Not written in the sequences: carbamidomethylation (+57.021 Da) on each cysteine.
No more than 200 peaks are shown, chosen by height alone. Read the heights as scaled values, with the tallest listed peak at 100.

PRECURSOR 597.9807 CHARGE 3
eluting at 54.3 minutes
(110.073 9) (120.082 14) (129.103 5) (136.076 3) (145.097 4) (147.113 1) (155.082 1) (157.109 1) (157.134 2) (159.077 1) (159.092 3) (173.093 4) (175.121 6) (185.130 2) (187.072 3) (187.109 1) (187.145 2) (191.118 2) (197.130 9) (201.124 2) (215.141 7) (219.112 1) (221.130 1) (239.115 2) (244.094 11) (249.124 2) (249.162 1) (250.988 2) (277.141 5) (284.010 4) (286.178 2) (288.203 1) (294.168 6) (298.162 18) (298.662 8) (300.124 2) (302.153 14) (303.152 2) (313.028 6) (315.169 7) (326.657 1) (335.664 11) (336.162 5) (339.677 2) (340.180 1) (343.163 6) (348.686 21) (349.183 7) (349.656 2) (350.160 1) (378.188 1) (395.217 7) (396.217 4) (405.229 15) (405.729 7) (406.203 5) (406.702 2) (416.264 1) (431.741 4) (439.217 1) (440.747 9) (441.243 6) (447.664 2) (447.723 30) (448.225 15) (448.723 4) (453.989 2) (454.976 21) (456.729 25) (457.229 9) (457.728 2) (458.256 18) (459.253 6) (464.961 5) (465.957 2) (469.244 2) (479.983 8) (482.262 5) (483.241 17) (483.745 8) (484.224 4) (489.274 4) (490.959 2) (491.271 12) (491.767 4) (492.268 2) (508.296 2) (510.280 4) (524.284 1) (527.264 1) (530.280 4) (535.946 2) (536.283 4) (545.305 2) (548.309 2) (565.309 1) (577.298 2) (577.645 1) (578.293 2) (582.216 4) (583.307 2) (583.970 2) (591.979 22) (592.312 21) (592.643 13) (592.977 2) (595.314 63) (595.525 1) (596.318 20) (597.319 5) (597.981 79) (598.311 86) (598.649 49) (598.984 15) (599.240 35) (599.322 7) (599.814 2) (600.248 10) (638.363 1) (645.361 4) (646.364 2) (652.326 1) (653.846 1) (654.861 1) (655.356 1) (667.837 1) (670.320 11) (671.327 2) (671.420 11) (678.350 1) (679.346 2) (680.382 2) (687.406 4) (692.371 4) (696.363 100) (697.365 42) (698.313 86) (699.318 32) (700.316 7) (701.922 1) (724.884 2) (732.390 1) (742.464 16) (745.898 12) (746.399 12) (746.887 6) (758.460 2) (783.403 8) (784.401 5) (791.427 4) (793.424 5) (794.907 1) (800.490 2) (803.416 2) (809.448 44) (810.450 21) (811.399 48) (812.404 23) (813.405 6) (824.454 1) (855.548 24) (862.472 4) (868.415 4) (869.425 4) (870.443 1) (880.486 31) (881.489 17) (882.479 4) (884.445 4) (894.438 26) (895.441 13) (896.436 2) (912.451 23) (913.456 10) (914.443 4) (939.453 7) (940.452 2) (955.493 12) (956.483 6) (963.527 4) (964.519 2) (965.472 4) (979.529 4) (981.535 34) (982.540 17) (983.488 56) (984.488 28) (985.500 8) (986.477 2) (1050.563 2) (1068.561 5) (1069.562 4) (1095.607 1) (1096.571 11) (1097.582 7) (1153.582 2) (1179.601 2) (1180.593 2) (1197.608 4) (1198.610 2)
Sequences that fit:
* [-17.0265]-QTDRDVITALTHRPW (confidence 0.99)
Mods: cyclisation to pyroglutamate on the N-terminus | Calculated mass: 1790.9064 Da | Mass error: +7.7 ppm | Explained intensity: 77% | Observed mass: 1790.920 Da | Residues whose order the peaks leave open: Q1-R4, P14-W15
Fragment ions: 110.073 H immonium | 145.097 int TA-CO | 155.082 int TA-H2O | 157.134 int AL-CO | 159.092 W immonium | 173.093 int TA | 185.130 int AL | 187.145 int IT-CO | 197.130 int IT-H2O | 215.141 int IT | 239.115 int TH | 286.178 int ITA | 294.168 int HR | 298.162 y4²⁺ | 298.662 y4²⁺+i | 300.124 b5²⁺ | 302.153 y2 | 339.677 y5-H2O²⁺ | 340.180 y5-H2O²⁺+i | 348.686 y5²⁺ | 395.217 int THR | 405.229 y6²⁺ | 405.729 y6²⁺+i | 406.203 b7²⁺ | 406.702 b7²⁺+i | 431.741 y7-H2O²⁺ | 440.747 y7²⁺ | 447.723 b8-H2O²⁺ | 448.225 b8-H2O²⁺+i | 448.723 b8-H2O²⁺+2i | 456.729 b8²⁺ | 457.229 b8²⁺+i | 457.728 b8²⁺+2i | 458.256 y3 | 482.262 y8-H2O²⁺ | 483.241 b9-H2O²⁺ | 483.745 b9-H2O²⁺+i | 484.224 b4 | 491.271 y8²⁺ | 578.293 y4-NH3 | 582.216 b5-NH3 | 591.979 prec-H2O³⁺ | 592.312 prec-H2O³⁺+i | 592.643 prec-H2O³⁺+2i | 592.977 prec-H2O³⁺+3i | 595.314 y4 | 596.318 y4+i | 597.319 y4+2i | 597.981 prec³⁺ | 598.311 prec³⁺+i | 598.649 prec³⁺+2i | 598.984 prec³⁺+3i | 654.861 y11²⁺ | 655.356 y11²⁺+i | 670.320 a6 | 671.327 a6+i | 678.350 y5-H2O | 696.363 y5 | 697.365 y5+i | 698.313 b6 | 699.318 b6+i | 700.316 b6+2i | 745.898 b13²⁺ | 746.399 b13²⁺+i | 783.403 a7 | 784.401 a7+i | 809.448 y6 | 810.450 y6+i | 811.399 b7 | 812.404 b7+i | 813.405 b7+2i | 862.472 y7-H2O | 880.486 y7 | 881.489 y7+i | 894.438 b8-H2O | 895.441 b8-H2O+i | 912.451 b8 | 913.456 b8+i | 955.493 a9 | 963.527 y8-H2O | 965.472 b9-H2O | 981.535 y8 | 982.540 y8+i | 983.488 b9 | 984.488 b9+i | 985.500 b9+2i | 1096.571 b10 | 1097.582 b10+i | 1179.601 b11-H2O

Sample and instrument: The material is from Homo sapiens. Precursors were fragmented using HCD.